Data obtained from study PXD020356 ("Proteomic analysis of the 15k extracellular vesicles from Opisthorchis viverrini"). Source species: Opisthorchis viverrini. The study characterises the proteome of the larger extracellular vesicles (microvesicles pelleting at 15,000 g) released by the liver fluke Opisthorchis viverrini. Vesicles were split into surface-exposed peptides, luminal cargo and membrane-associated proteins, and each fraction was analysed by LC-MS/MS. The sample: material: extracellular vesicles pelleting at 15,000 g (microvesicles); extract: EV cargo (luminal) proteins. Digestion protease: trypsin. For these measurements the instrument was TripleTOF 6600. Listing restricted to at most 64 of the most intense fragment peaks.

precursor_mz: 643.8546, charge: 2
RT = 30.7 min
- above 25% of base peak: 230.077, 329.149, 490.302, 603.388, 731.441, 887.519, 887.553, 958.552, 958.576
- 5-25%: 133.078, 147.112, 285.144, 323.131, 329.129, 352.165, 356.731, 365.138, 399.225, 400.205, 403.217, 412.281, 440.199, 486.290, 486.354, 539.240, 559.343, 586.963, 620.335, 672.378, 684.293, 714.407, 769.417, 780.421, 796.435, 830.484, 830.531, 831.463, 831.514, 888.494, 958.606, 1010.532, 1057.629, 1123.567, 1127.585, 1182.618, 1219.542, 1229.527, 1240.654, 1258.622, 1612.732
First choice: DNVAGVQLPVFK (confident, 99%)
Calculated monoisotopic mass: 1285.7030 Da; Share of listed intensity explained: 49%; Cleavages seen: 7 of 11; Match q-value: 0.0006; Taxon: Opisthorchis viverrini; Order not shown by the fragments: D1-N2, G5-V6, P9-F11
Marked peaks: 230.077 is b2 | 958.576 is y9 | 329.149 is b3 | 731.441 is y6 | 887.519 is y8 | 490.302 is y4 | 603.388 is y5 | 539.240 is b6-NH3 | 1123.567 is b11-NH3 | 147.112 is y1 | 714.407 is y6-NH3 | 1057.629 is y10